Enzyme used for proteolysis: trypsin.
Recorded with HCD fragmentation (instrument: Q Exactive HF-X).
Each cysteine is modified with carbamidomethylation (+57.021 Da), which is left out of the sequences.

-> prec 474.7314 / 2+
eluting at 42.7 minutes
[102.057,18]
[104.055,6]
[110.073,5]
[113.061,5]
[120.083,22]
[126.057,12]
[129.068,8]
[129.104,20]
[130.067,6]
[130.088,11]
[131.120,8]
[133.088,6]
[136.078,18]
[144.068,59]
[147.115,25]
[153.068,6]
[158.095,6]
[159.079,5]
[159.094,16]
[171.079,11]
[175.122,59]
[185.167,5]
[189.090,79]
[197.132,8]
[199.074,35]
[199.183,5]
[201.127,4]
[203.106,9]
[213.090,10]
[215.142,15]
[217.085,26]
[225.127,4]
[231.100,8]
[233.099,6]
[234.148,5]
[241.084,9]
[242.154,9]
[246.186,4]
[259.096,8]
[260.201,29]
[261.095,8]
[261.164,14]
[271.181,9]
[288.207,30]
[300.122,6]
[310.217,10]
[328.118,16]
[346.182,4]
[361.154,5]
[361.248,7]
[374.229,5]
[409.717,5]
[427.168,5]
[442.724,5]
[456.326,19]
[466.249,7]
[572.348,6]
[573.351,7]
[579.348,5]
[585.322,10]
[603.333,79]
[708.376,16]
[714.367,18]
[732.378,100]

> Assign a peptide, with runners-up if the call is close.
DTEEWLR
Estimated probability: 85%
Next best: other [15%]

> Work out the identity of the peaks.
102.057: Imm-E; 158.095: y1-NH3; 159.094: Imm-W; 175.122: y1; 189.090: a2; 199.074: b2-H2O; 203.106: int. TE-CO; 213.090: int. TE-H2O; 217.085: b2; 231.100: int. TE; 241.084: int. EE-H2O; 259.096: int. EE; 271.181: y2-NH3; 288.207: y2; 328.118: b3-H2O; 585.322: y4-H2O; 603.333: y4; 714.367: y5-H2O; 732.378: y5

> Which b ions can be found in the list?
b2.

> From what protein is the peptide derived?
Putative disulfide oxidoreductase YuzD (BTBSAS_220036, A0A2X0S6Z3, Brochothrix thermosphacta), residues 27 to 33 (not unique: other genes encoding it, 1).

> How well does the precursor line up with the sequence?
theoretical_mz=474.7247; error=+14.1 ppm.